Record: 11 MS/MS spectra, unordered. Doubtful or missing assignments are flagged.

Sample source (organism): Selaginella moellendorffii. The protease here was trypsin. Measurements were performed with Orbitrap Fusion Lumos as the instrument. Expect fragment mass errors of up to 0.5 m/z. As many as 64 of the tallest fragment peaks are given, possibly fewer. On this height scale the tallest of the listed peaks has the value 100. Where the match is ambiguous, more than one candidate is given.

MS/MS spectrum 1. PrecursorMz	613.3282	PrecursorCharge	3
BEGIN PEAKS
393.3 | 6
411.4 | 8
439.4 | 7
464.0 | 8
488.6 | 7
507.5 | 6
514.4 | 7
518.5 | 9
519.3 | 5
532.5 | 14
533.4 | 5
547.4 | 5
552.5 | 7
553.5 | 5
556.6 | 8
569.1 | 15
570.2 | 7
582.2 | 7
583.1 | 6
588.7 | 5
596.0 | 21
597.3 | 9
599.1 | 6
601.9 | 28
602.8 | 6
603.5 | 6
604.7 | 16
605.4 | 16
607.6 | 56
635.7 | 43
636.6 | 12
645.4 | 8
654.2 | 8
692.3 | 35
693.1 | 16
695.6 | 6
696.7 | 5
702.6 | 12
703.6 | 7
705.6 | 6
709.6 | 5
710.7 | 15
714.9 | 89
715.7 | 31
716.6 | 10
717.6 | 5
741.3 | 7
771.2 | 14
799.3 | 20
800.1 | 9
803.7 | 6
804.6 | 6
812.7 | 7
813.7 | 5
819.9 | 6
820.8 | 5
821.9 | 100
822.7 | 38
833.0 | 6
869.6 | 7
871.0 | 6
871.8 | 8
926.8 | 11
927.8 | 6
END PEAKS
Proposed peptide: not identified
Observed mass: 1836.963 Da

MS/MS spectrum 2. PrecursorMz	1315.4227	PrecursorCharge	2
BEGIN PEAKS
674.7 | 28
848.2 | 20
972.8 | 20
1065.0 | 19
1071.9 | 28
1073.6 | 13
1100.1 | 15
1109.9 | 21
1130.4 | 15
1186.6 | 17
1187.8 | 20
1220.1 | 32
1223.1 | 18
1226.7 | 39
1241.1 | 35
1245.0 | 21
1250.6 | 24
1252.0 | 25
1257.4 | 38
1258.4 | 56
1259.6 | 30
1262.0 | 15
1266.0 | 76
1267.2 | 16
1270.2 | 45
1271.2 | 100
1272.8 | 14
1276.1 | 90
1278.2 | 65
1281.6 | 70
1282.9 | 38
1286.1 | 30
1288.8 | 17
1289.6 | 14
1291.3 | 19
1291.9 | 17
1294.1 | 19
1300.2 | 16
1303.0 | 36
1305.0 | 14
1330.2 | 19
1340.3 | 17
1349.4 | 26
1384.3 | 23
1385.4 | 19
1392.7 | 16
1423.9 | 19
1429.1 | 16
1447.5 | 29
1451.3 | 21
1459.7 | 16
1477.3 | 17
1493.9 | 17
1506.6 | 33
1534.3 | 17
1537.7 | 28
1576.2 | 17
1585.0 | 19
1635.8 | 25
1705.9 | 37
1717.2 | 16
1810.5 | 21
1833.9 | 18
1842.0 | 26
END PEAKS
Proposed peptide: no peptide assigned
Observed mass: 2628.831 Da

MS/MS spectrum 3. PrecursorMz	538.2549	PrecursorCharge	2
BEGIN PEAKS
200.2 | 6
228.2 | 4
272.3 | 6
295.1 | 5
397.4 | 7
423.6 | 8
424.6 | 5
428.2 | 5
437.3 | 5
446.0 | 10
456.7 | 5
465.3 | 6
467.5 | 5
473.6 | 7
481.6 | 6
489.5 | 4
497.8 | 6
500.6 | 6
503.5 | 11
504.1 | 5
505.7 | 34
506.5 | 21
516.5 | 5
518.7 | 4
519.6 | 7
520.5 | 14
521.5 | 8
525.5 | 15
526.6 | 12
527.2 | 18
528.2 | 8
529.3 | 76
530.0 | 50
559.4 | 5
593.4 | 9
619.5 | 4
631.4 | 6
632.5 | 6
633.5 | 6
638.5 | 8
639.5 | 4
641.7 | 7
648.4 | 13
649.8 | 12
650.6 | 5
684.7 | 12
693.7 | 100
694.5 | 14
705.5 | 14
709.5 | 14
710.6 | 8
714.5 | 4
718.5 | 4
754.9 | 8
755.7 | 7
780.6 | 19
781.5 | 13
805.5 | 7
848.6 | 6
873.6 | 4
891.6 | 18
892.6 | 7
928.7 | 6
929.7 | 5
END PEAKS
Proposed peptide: ETKSSDGHSK, tentative
Observed mass: 1074.495 Da
Fragment annotation:
BEGIN PEAKS
200.2 | 6 "?"
228.2 | 4 "?"
272.3 | 6 "?"
295.1 | 5 "?"
397.4 | 7 "?"
423.6 | 8 "?"
424.6 | 5 "?"
428.2 | 5 "?"
437.3 | 5 "?"
446.0 | 10 "?"
456.7 | 5 "?"
465.3 | 6 "?"
467.5 | 5 "?"
473.6 | 7 "?"
481.6 | 6 "?"
489.5 | 4 "?"
497.8 | 6 "?"
500.6 | 6 "?"
503.5 | 11 "?"
504.1 | 5 "?"
505.7 | 34 "?"
506.5 | 21 "?"
516.5 | 5 "b(5)-NH3"
518.7 | 4 "?"
519.6 | 7 "?"
520.5 | 14 "?"
521.5 | 8 "?"
525.5 | 15 "?"
526.6 | 12 "?"
527.2 | 18 "?"
528.2 | 8 "?"
529.3 | 76 "prec-H2O^2+"
530.0 | 50 "?"
559.4 | 5 "?"
593.4 | 9 "?"
619.5 | 4 "?"
631.4 | 6 "b(6)-NH3"
632.5 | 6 "?"
633.5 | 6 "?"
638.5 | 8 "?"
639.5 | 4 "?"
641.7 | 7 "?"
648.4 | 13 "b(6)"
649.8 | 12 "?"
650.6 | 5 "?"
684.7 | 12 "?"
693.7 | 100 "?"
694.5 | 14 "?"
705.5 | 14 "b(7)"
709.5 | 14 "?"
710.6 | 8 "?"
714.5 | 4 "?"
718.5 | 4 "?"
754.9 | 8 "?"
755.7 | 7 "?"
780.6 | 19 "?"
781.5 | 13 "?"
805.5 | 7 "?"
848.6 | 6 "?"
873.6 | 4 "?"
891.6 | 18 "?"
892.6 | 7 "?"
928.7 | 6 "?"
929.7 | 5 "?"
END PEAKS

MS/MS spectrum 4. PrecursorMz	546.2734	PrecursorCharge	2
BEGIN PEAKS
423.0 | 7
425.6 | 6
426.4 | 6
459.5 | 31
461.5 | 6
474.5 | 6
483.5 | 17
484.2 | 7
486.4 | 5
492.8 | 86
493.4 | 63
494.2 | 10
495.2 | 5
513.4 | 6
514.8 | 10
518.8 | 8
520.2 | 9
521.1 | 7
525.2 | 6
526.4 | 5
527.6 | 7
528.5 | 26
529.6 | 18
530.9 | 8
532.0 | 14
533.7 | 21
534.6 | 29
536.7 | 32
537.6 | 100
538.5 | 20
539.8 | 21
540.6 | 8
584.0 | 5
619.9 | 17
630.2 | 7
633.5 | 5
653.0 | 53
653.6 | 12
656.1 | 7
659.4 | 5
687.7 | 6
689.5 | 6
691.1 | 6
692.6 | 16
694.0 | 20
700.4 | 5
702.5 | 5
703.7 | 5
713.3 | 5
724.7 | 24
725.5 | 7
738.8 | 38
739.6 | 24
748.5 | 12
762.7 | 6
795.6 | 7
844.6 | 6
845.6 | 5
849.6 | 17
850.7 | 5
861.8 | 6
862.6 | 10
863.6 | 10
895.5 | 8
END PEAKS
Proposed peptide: no confident match
Observed mass: 1090.532 Da

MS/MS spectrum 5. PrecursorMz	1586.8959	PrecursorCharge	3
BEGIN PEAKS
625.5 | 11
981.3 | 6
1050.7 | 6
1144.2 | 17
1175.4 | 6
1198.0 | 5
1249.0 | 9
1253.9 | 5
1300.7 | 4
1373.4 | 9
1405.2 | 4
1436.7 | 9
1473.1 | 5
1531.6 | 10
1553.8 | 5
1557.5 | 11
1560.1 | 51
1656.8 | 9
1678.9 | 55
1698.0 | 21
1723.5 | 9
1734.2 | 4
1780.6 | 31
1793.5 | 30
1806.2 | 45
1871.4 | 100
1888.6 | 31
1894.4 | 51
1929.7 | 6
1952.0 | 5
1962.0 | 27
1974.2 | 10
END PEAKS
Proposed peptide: unidentified
Observed mass: 4757.666 Da

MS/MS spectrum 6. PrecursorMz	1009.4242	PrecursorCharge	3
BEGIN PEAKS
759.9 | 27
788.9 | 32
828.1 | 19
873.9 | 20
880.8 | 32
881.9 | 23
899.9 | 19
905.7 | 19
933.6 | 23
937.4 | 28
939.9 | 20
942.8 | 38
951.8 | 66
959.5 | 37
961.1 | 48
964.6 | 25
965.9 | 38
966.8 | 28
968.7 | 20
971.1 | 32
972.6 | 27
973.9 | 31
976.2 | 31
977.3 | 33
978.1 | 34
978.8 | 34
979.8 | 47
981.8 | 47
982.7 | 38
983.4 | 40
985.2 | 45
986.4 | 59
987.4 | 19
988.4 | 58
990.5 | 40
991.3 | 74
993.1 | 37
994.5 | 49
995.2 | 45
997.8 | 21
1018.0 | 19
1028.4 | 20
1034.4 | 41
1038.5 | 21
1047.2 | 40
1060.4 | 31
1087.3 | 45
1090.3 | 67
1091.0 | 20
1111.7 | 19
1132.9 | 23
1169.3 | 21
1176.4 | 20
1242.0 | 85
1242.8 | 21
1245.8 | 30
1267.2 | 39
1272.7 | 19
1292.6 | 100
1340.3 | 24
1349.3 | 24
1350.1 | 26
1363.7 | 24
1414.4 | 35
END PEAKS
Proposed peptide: unknown
Observed mass: 3025.251 Da

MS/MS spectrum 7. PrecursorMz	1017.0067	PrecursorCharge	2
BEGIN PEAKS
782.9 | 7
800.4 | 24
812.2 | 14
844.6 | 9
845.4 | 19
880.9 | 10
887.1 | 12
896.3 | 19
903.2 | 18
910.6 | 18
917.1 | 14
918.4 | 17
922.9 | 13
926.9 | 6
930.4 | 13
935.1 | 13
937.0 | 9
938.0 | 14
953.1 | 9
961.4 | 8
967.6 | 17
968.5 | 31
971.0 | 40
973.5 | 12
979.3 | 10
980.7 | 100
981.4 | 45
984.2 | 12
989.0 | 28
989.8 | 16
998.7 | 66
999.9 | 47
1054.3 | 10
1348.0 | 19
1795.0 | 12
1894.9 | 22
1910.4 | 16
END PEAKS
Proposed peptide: unidentified
Observed mass: 2031.999 Da

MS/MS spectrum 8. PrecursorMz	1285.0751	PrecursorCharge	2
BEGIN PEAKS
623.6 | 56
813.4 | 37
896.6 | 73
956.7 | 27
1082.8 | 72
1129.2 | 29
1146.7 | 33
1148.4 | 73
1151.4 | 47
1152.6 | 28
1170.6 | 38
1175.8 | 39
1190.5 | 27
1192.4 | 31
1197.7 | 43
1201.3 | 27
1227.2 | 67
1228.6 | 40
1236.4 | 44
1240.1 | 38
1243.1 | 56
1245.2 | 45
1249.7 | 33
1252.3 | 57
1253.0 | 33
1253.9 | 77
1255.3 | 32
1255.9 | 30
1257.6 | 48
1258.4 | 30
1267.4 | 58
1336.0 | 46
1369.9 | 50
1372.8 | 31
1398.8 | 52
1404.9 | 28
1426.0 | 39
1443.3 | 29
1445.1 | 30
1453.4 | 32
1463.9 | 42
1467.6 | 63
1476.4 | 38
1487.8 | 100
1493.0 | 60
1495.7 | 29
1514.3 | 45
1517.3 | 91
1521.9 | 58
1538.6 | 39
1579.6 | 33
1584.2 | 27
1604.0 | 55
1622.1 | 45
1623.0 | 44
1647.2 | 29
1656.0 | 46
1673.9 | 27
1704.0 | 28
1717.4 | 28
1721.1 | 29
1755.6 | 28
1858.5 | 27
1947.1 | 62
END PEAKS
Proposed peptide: no peptide assigned
Observed mass: 2568.136 Da

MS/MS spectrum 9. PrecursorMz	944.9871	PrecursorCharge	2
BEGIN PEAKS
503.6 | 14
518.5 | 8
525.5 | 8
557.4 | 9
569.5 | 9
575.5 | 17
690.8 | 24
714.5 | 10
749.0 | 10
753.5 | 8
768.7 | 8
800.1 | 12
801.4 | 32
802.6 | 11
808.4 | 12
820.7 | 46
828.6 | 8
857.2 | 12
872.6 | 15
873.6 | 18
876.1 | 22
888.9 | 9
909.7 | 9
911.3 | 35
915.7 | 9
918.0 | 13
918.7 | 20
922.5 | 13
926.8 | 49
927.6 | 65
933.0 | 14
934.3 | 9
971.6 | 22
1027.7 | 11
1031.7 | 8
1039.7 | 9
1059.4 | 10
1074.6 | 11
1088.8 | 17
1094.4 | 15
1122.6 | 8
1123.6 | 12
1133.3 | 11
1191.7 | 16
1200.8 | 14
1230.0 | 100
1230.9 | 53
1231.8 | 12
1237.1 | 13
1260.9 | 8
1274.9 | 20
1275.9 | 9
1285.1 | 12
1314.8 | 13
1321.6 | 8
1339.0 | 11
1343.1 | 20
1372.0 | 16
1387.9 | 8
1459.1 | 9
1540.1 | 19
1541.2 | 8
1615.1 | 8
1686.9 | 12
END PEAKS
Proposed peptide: no confident match
Observed mass: 1887.960 Da

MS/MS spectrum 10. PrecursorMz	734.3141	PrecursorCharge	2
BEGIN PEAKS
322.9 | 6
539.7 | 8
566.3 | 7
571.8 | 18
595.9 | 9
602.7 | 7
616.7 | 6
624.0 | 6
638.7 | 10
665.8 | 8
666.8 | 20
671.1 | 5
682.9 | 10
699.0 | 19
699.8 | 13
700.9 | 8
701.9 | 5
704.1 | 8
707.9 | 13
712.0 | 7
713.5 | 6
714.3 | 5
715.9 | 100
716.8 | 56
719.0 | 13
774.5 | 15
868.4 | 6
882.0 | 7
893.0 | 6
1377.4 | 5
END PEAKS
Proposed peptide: unknown
Observed mass: 1466.614 Da

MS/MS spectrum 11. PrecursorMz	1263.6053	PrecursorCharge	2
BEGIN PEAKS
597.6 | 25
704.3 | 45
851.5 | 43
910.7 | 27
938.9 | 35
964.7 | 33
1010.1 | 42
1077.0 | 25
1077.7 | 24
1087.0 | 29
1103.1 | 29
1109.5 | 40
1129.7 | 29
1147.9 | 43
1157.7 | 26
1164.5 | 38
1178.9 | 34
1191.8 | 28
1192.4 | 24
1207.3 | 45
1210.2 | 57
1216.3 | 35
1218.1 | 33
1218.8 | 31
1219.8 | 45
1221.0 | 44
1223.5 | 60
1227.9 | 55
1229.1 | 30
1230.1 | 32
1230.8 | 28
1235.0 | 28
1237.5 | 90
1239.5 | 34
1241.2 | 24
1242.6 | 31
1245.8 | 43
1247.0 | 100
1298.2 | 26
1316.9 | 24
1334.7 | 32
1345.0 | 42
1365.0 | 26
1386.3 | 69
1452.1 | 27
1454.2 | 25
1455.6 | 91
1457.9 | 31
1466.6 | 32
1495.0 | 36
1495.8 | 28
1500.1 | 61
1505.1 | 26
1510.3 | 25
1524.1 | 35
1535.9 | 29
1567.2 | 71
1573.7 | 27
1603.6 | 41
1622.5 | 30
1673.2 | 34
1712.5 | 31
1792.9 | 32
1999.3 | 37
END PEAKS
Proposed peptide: SNQVVESSEDSSSLLTGTGSTALEK, fair
Observed mass: 2525.196 Da
Fragment annotation:
BEGIN PEAKS
597.6 | 25 "?"
704.3 | 45 "?"
851.5 | 43 "?"
910.7 | 27 "?"
938.9 | 35 "?"
964.7 | 33 "y(10)"
1010.1 | 42 "?"
1077.0 | 25 "?"
1077.7 | 24 "y(11)"
1087.0 | 29 "?"
1103.1 | 29 "?"
1109.5 | 40 "?"
1129.7 | 29 "?"
1147.9 | 43 "?"
1157.7 | 26 "?"
1164.5 | 38 "?"
1178.9 | 34 "?"
1191.8 | 28 "?"
1192.4 | 24 "?"
1207.3 | 45 "?"
1210.2 | 57 "?"
1216.3 | 35 "?"
1218.1 | 33 "?"
1218.8 | 31 "?"
1219.8 | 45 "?"
1221.0 | 44 "?"
1223.5 | 60 "?"
1227.9 | 55 "?"
1229.1 | 30 "?"
1230.1 | 32 "?"
1230.8 | 28 "?"
1235.0 | 28 "?"
1237.5 | 90 "?"
1239.5 | 34 "?"
1241.2 | 24 "?"
1242.6 | 31 "?"
1245.8 | 43 "?"
1247.0 | 100 "?"
1298.2 | 26 "?"
1316.9 | 24 "?"
1334.7 | 32 "?"
1345.0 | 42 "?"
1365.0 | 26 "y(14)"
1386.3 | 69 "?"
1452.1 | 27 "?"
1454.2 | 25 "?"
1455.6 | 91 "?"
1457.9 | 31 "?"
1466.6 | 32 "?"
1495.0 | 36 "?"
1495.8 | 28 "?"
1500.1 | 61 "?"
1505.1 | 26 "?"
1510.3 | 25 "?"
1524.1 | 35 "?"
1535.9 | 29 "?"
1567.2 | 71 "?"
1573.7 | 27 "?"
1603.6 | 41 "?"
1622.5 | 30 "?"
1673.2 | 34 "?"
1712.5 | 31 "?"
1792.9 | 32 "?"
1999.3 | 37 "?"
END PEAKS